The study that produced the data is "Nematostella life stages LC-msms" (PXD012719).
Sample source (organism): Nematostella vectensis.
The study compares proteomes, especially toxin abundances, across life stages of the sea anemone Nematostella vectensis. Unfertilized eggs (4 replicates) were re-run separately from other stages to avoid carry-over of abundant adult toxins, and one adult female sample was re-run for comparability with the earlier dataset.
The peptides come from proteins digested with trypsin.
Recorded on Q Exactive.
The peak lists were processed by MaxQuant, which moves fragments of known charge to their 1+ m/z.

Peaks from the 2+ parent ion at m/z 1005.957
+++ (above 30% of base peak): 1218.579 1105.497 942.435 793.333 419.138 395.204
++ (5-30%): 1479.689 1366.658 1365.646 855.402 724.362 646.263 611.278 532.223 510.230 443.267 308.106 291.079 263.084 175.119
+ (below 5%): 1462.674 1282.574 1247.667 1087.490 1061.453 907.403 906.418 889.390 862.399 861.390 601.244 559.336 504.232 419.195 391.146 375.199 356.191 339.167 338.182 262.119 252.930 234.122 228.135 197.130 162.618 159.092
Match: C(+39.99)FQLNFIYSMLTDGYR
Estimated probability: 75%
Lower-ranked matches: something else (25%)
Observed mass: 2009.899 Da
Peak annotations:
- 175.119: y1 +R
- 338.182: y2 +Y
- 395.204: y3 +G
- 510.230: y4 +D
- 611.278: y5 +T
- 724.362: y6 +L
- 855.402: y7 +M
- 942.435: y8 +S
- 1105.497: y9 +Y
- 1218.579: y10 +I
- 1365.646: y11 +F
- 1479.689: y12 +N
- 291.079: b2 +C(+39.99)F
- 419.138: b3 +Q
- 532.223: b4 +L
- 646.263: b5 +N
- 793.333: b6 +F
- 906.418: b7 +I
- 1087.490: y9-H2O
- 1462.674: y12-NH3
- 889.390: b7-NH3
- 263.084: a2
- 391.146: a3
- 228.135: internal LN
- 234.122: internal NF-CO
- 262.119: internal NF
- 356.191: internal QLN
- 375.199: internal LNF
- 1366.658: y11 13C